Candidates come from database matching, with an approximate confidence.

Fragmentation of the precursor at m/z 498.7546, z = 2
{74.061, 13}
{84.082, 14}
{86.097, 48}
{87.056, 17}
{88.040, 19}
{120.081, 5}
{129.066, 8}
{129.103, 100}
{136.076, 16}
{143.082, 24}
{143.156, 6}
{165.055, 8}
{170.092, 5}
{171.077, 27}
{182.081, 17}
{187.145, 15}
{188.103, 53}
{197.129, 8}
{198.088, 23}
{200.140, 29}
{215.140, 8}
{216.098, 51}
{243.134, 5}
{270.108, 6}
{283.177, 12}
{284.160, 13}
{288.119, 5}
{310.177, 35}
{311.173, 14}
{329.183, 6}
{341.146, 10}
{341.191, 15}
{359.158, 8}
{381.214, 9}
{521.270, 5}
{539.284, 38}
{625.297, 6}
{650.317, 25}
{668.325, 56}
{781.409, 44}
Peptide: NTIEGTAKY
Est. probability: 99%
Modified residues: none
Formula: C43H69N11O16
Calculated monoisotopic mass: 995.4924 Da
Error: +2.3 ppm
Intensity explained: 69%
Peak labels:
mz,ion
182.081,y1+
310.177,y2+
381.214,y3+
539.284,y5+
668.325,y6+
781.409,y7+
216.098,b2+
329.183,b3+
521.270,y5-H2O+
650.317,y6-H2O+
198.088,b2-H2O+
311.173,b3-H2O+
87.056,a1+
188.103,a2+
187.145,internal TI-CO
197.129,internal TI-H2O
200.140,internal AK
215.140,internal TI
243.134,internal IE
270.108,internal EGT-H2O
288.119,internal EGT
359.158,internal EGTA
74.061,imm. T
84.082,imm. K-NH3
86.097,imm. L/I
136.076,imm. Y

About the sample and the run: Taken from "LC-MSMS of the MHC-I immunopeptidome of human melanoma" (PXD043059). The sample derives from Homo sapiens. Recorded for this sample: extract: MHC class I immunoprecipitated peptides. The experiment did not involve protease digestion of the sample. For these measurements the instrument was orbitrap.